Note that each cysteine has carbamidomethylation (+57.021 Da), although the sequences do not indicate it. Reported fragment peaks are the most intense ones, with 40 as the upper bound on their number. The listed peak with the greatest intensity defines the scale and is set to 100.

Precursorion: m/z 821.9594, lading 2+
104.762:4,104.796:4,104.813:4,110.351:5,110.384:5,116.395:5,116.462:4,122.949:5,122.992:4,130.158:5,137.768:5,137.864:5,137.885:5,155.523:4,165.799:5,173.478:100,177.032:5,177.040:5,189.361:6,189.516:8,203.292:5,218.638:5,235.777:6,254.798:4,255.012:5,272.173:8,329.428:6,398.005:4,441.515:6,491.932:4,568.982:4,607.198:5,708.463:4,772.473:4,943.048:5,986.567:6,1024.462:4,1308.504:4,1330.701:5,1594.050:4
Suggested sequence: KAISEQVDSIVQAVR (confidence 60%)
Neutral mass: 1641.904 Da
Peak annotations:
772.473 y7
986.567 y9
1330.701 y12

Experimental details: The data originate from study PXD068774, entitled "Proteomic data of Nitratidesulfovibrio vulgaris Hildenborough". The biological source of the sample is Nitratidesulfovibrio vulgaris str. Hildenborough. Sample conditions: strain: Hildenborough DSM 644; material: whole cell pellet; treatment: no sulfamethoxazole; dose: 0 µM; medium: hydrogen, acetate, sulfate; time: day 31, late stationary phase; extract: tryptic digest of crude extract. The sample was digested using trypsin. Measured on Orbitrap Fusion (HCD).